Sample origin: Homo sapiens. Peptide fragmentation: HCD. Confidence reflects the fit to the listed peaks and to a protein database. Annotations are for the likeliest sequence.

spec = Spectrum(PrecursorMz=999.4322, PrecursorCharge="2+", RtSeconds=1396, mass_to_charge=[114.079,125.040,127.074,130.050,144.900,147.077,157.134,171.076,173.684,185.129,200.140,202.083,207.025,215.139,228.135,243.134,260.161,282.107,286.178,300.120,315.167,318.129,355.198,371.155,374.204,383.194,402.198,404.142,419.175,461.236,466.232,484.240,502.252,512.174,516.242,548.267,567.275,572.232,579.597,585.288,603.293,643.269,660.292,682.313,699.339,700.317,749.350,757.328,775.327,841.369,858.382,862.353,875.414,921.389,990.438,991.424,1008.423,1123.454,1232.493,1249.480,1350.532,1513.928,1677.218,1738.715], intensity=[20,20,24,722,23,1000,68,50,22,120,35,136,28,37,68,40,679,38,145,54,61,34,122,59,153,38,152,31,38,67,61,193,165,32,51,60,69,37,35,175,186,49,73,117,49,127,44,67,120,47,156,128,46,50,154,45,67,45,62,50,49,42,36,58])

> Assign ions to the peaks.
- 147.077: y1
- 130.050: y1-NH3
- 260.161: y2
- 484.240: b5-H2O
- 603.293: b6
- 585.288: b6-H2O
- 502.252: b5
- 858.382: b9-NH3
- 990.438: b10
- 374.204: y3
- 402.198: SSNI internal
- 286.178: b3
- 202.083: SN internal
- 700.317: b7-NH3
- 355.198: b4-H2O
- 185.129: b2
- 157.134: a2
- 228.135: NI internal
- 461.236: y4
- 1008.423: y10
- 757.328: b8-NH3
- 1232.493: b13-NH3
- 315.167: SNI internal
- 548.267: y5
- 1738.715: b18
- 300.120: TSE-H2O internal
- 921.389: y9
- 699.339: b7-H2O
- 875.414: b9
- 1123.454: y11
- 749.350: y7
- 243.134: y2-NH3
- 419.175: TSET internal
- 215.139: LT internal
- 200.140: NI-CO internal
- 318.129: TSE internal

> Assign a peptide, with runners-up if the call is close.
ALTSETNGTDSN[Deamidated]GSNSSNIQ, probability 98%

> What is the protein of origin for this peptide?
Protein phosphatase 3 catalytic subunit alpha (PPP3CA, Q08209), residues 502 to 521.